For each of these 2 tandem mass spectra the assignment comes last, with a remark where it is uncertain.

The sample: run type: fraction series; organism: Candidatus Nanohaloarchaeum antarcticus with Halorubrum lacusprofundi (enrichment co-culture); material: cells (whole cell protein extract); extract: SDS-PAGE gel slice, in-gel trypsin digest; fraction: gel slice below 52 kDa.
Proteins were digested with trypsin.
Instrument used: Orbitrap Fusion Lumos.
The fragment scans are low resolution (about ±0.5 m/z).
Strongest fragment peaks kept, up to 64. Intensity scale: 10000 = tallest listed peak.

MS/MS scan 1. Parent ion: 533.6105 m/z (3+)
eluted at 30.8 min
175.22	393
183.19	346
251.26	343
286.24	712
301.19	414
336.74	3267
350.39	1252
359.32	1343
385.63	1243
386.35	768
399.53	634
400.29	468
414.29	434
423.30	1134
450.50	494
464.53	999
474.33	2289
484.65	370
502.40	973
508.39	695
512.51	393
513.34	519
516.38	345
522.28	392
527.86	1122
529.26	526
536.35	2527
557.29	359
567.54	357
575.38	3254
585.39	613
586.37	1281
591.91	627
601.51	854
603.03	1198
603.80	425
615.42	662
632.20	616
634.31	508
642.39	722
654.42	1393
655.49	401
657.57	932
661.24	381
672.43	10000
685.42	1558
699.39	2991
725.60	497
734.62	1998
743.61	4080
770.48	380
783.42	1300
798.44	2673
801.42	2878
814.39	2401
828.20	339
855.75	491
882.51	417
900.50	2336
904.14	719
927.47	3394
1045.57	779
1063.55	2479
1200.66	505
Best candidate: ID(+57.02)IHYVEPTDALR
Probability correct: 50%
Not ruled out: (+57.02)-IDIHYVEPTDALR 20%; IDIH(+57.02)YVEPTDALR 15%
The peaks do not settle the modification site.
Fragment assignments for the first candidate:
672.43  y6
743.61  y12^2
927.47  b7
336.74  y6^2
575.38  y5
699.39  b5
801.42  y7
798.44  b6
536.35  b4
1063.55  y9
900.50  y8
474.33  y4
734.62  y12-H2O^2
654.42  y6-H2O
359.32  y3
783.42  y7-H2O
350.39  b5^2
527.86  prec-H2O^3
464.53  b7^2
657.57  y11^2
1045.57  y9-H2O
286.24  b2
591.91  y10-H2O^2
1200.66  y10
882.51  y8-H2O
655.49  y6-H2O+i
175.22  y1
557.29  y5-H2O

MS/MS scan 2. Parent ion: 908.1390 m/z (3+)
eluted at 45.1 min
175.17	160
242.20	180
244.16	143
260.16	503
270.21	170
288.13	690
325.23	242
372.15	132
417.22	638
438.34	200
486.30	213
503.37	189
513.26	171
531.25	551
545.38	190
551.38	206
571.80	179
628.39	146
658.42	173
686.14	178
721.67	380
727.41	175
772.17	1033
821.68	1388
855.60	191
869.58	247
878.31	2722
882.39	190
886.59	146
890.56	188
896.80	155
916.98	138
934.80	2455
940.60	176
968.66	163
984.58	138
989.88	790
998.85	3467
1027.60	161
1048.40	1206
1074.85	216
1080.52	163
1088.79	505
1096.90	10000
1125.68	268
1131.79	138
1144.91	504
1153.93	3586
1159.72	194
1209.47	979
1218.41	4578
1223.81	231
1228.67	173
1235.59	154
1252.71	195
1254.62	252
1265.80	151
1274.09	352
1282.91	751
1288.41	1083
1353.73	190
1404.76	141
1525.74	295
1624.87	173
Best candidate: (+57.02)-TEENPVQILVTAVENAAPREETVR
Probability correct: 60%
Not ruled out: TE(+57.02)ENPVQILVTAVENAAPREETVR 25%
The peaks do not settle the modification site.
Fragment assignments for the first candidate:
1096.90  y20^2
1218.41  y22^2
1153.93  y21^2
998.85  y18^2
878.31  y16^2
934.80  y17^2
821.68  y15^2
1048.40  y19^2
772.17  y14^2
1209.47  y22-H2O^2
1282.91  y23^2
288.13  b2
417.22  b3
531.25  b4
260.16  a2
721.67  y13^2
1525.74  y14-NH3
1125.68  y10-NH3
1254.62  y11-NH3
486.30  y4-H2O